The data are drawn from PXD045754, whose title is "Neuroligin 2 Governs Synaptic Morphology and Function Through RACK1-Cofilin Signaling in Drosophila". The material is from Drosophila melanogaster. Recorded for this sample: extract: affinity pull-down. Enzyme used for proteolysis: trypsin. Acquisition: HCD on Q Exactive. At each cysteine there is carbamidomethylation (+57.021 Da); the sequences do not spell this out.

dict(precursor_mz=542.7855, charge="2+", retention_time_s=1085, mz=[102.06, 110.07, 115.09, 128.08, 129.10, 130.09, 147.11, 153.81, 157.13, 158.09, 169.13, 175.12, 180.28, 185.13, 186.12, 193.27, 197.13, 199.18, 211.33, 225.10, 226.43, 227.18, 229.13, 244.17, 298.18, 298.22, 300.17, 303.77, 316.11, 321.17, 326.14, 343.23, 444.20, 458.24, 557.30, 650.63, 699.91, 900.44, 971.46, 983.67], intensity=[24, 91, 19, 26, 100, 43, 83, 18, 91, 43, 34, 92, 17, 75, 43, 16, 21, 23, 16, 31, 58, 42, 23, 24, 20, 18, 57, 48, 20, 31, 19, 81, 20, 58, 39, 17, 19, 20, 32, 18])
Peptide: IAEDVVHSSK
Confidence in the match: confident
Alternatives: none found
Modified residues: none; Mass error: +0.4 ppm; Share of listed intensity explained: 45%; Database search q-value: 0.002; Precursor neutral mass: 1083.556 Da; Stretches of unproven order: E3-V5
Marked peaks: 102.06: imm. E | 110.07: imm. H | 129.10: y1-H2O | 130.09: y1-NH3 | 147.11: y1 | 157.13: a2 | 185.13: b2 | 316.11: int(AED) | 321.17: y3 | 458.24: y4 | 557.30: y5 | 900.44: y8 | 971.46: y9